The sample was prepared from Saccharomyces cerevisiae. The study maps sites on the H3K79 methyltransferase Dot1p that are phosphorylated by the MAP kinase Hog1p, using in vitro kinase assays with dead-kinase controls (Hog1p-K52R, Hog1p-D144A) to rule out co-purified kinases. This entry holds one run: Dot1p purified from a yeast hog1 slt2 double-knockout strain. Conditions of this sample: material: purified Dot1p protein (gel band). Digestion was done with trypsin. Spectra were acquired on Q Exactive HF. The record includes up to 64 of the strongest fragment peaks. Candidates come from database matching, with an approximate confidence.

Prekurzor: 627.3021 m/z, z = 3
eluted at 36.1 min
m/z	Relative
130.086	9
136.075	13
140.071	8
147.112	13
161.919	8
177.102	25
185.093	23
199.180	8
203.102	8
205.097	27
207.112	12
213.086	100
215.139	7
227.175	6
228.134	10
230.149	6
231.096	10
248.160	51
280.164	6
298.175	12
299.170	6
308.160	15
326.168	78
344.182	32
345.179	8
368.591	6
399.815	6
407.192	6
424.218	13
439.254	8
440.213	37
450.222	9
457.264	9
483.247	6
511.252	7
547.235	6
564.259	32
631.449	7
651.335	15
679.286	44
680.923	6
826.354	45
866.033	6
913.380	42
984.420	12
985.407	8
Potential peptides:
  ETILPDLNASFDNSDTK (very strong)
Mods: none; Precursor error: -0.1 ppm; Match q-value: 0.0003; Measured neutral mass: 1878.884 Da; Order not fixed by the main ion series: E1-T2, P5-N8, S14-D15
Fragment assignments:
ion	m/z
y1	147.11
y2	248.16
y4	450.22
y5	564.26
y6	679.29
y7	826.35
y8	913.38
y9	984.42
b2	231.10
b3	344.18
b4	457.26
y1-NH3	130.09
y2-H2O	230.15
y3-H2O	345.18
y5-NH3	547.24
b2-H2O	213.09
b3-H2O	326.17
b4-H2O	439.25
b6-H2O	651.34
a2	203.10
IL-CO internal	199.18
TI internal	215.14
IL internal	227.18
LN internal	228.13
LNA internal	299.17
PDLN internal	440.21
PDLNA internal	511.25